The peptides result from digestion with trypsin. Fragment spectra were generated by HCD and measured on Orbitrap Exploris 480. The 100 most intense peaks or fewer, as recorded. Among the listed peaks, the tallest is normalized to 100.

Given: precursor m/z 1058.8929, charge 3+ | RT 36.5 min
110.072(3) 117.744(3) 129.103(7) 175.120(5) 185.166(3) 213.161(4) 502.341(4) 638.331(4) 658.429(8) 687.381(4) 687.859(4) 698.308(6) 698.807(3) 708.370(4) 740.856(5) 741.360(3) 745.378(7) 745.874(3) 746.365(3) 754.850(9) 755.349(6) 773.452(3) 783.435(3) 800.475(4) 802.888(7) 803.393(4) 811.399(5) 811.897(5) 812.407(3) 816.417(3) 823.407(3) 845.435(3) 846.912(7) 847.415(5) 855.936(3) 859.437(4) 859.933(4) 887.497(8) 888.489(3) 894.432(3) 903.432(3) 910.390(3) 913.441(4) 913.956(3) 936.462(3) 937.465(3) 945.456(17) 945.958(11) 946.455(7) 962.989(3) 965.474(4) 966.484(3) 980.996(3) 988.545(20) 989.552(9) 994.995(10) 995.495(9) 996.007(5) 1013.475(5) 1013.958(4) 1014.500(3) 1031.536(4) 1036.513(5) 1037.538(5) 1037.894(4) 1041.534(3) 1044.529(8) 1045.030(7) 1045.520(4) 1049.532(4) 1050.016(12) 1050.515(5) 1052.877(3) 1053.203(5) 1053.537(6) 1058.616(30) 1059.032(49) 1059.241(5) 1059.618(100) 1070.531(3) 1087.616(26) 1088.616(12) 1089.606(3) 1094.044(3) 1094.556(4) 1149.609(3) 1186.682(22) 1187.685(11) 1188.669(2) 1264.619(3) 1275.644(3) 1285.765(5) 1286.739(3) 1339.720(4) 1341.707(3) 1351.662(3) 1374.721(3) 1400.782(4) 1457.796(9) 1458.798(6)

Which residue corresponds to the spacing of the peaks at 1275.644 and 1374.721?
The separation is 99.077, consistent with valine (V) at residue mass 99.068.

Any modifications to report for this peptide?
Yes. To be listed: oxidation on M8.

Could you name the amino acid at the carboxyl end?
Arginine, i.e. R.

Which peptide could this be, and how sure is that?
  STLGPKGM[Oxidation]DKMLVDDLGDVVVTNDGVTILR (prob. 98%)

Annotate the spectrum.
175.120 = y1, 185.166 = int LV-CO, 213.161 = int LV, 502.341 = y4, 638.331 = b12 2+, 658.429 = y6, 687.859 = b13 2+, 745.378 = b14 2+, 745.874 = b14 2+ 13C, 773.452 = y7, 802.888 = b15 2+, 803.393 = b15 2+ 13C, 859.437 = b16 2+, 859.933 = b16 2+ 13C, 887.497 = y8, 903.432 = b9, 936.462 = b18-H2O 2+, 945.456 = b18 2+, 945.958 = b18 2+ 13C, 946.455 = b18 2+ 13C2, 988.545 = y9, 989.552 = y9 13C, 994.995 = b19 2+, 995.495 = b19 2+ 13C, 1014.500 = b10-NH3, 1031.536 = b10, 1044.529 = b20 2+, 1045.030 = b20 2+ 13C, 1052.877 = prec-H2O 3+, 1053.203 = prec-H2O 3+ 13C, 1053.537 = prec-H2O 3+ 13C2, 1087.616 = y10, 1088.616 = y10 13C, 1094.044 = b21 2+, 1186.682 = y11, 1187.685 = y11 13C, 1275.644 = b12, 1285.765 = y12, 1374.721 = b13, 1400.782 = y13, 1457.796 = y14, 1458.798 = y14 13C
Further peaks fit a co-eluting peptide: RVVEGQDMHGNDGIIAMSDIAAADFGTEVR/3 at m/z 1058.84, with 708.370 = y6, 894.432 = y8, 965.474 = y9, 1036.513 = y10, 1264.619 = y12, 1351.662 = y13